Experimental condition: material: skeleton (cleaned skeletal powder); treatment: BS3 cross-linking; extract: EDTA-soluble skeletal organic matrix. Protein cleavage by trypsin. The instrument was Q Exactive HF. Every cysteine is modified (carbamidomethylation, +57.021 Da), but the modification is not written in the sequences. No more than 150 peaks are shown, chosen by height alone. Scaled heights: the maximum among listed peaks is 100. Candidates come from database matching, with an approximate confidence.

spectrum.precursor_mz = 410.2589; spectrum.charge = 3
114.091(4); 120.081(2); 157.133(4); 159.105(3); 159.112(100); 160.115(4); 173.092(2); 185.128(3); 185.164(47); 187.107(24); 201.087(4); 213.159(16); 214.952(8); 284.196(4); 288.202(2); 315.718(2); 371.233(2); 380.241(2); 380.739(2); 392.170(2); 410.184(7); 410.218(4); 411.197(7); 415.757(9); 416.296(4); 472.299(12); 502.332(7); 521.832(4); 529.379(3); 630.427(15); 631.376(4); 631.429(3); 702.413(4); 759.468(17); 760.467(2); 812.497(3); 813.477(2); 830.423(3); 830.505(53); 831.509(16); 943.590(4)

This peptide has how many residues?
11 residues.

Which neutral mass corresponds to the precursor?
Result 1227.755 Da; calc: (m/z − 1.00728) × 3.

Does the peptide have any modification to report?
No, nothing to report.

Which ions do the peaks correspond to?
416.30 = y3 +IRK, 529.38 = y4 +I, 630.43 = y5 +T, 315.72 = y5++, 759.47 = y6 +E, 380.24 = y6++, 830.51 = y7 +A, 415.76 = y7++, 943.59 = y8 +I, 472.30 = y8++, 521.83 = y9++ +V, 187.11 = b2 +SV, 371.23 = y6-H2O++, 812.50 = y7-H2O, 159.11 = a2, 157.13 = internal IA-CO, 173.09 = internal AE-CO, 185.13 = internal IA, 185.16 = internal VI-CO, 201.09 = internal AE, 213.16 = internal VI, 284.20 = internal VIA, 160.12 = a2 M+1, 631.43 = y5 M+1, 760.47 = y6 M+1, 831.51 = y7 M+1

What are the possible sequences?
1. SVVIAETIIRK [very high]

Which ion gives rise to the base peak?
m/z 159.112 = a2; the first 2 residues (SV), charge 1+, minus CO.